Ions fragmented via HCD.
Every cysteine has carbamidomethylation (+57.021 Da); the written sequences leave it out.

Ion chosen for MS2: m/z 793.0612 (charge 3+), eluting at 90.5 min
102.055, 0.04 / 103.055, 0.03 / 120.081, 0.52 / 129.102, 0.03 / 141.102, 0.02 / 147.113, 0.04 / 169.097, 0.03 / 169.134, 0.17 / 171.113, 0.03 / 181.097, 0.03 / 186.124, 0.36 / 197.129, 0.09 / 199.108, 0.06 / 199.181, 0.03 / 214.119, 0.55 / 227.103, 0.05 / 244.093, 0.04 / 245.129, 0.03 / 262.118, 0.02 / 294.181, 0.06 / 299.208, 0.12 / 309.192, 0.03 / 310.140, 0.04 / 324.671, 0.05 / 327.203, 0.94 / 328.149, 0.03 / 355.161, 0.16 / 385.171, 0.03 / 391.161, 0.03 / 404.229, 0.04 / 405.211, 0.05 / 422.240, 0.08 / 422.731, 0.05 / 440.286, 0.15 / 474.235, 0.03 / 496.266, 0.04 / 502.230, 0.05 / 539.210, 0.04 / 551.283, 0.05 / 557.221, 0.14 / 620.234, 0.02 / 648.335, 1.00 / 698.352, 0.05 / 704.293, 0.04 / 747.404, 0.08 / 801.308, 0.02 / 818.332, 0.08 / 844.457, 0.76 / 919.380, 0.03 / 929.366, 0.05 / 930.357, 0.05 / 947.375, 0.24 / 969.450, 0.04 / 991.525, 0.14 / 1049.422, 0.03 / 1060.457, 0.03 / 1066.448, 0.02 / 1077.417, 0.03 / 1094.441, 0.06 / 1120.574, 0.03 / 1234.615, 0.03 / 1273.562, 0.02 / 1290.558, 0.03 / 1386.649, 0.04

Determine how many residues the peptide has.
Number of residues: 21.

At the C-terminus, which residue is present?
Lysine, symbol K.

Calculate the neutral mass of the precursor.
2376.162 Da, found by subtracting 1.00728 from the m/z and multiplying the difference by 3.

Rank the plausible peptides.
NVLIPTEGGDFNEFPVPEQFK
Probability correct: 0.99
Competing matches: none found

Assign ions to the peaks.
102.06 imm. E
120.08 imm. F
129.10 y_1-H2O
147.11 y_1
169.13 internal PV-CO
171.11 internal PT-CO
181.10 internal PT-H2O
186.12 a_2
197.13 internal PV
199.11 internal PT
214.12 b_2
227.10 internal PE
244.09 internal NE
245.13 internal FP
262.12 internal FN
294.18 y_2
299.21 a_3
309.19 b_3-H2O
310.14 internal PTE-H2O
324.67 y_5^2+
327.20 b_3
328.15 internal PTE
355.16 internal PEQ
385.17 internal PTEG
391.16 internal FNE
404.23 y_3-H2O
405.21 y_3-NH3
422.24 y_3
422.73 y_7^2+
440.29 b_4
496.27 y_8^2+
502.23 internal PEQF
551.28 y_4
557.22 internal PTEGGD
648.34 y_5
698.35 internal PVPEQF
747.40 y_6
844.46 y_7
969.45 y_17^2+
991.53 y_8
1120.57 y_9
1234.62 y_10
1386.65 b_13

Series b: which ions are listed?
b2, b3, b4 and b13.